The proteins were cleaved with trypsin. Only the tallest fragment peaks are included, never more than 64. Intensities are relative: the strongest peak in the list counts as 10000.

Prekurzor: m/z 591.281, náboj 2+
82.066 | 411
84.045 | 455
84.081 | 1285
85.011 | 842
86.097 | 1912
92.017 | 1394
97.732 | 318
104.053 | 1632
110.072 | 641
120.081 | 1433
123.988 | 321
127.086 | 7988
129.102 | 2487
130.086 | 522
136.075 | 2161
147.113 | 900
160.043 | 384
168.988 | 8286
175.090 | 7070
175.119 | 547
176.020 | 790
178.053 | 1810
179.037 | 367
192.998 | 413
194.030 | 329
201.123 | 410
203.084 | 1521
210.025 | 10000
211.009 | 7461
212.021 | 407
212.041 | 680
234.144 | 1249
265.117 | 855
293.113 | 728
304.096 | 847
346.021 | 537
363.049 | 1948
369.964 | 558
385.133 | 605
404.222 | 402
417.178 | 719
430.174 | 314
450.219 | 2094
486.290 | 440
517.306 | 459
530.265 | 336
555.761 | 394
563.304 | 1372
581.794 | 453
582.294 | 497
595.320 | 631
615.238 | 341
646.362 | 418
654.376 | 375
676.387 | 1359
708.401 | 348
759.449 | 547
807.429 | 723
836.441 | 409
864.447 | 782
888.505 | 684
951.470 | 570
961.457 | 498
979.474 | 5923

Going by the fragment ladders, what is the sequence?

The precursor at m/z 591.281 with charge 2+ has a neutral mass of 1180.547 Da.

y series (read from the C-terminus; start 19.018, water plus a proton):
y1 147.113: +128.095 = K
y2 234.144: +87.031 = S
y4 450.219: +216.075 = possibly D + T, or E + S
y5 563.304: +113.085 = L/I
y6 676.387: +113.083 = L/I
y7 807.429: +131.042 = M
y8 864.447: +57.018 = G
y9 979.474: +115.027 = a gap consistent with D
Spacing between the final y ion and MH+: 202.08 = possibly A + M, or T + T

Putting the steps together: <202.08><115.027>GMLL<216.075>SK. This is not a full sequence. L = Leu or Ile.

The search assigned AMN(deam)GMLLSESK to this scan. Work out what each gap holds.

202.08 = AM (calculated 202.078)
115.027 = N(deam) (calculated 115.027)
216.075 = SE (calculated 216.075)
Peptide mass: 1180.547 Da (calculated).

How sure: 0.99
Fragment annotation: 84.045 -> imm. E-H2O | 84.081 -> imm. K-NH3 | 86.097 -> imm. L/I | 104.053 -> imm. M | 129.102 -> y1-H2O | 130.086 -> y1-NH3 | 147.113 -> y1 | 175.090 -> a2 | 203.084 -> b2 | 234.144 -> y2 | 304.096 -> int. MN(deam)G | 404.222 -> y7++ | 417.178 -> int. N(deam)GML | 450.219 -> y4 | 555.761 -> y10++ | 563.304 -> y5 | 676.387 -> y6 | 807.429 -> y7 | 864.447 -> y8 | 961.457 -> y9-H2O | 979.474 -> y9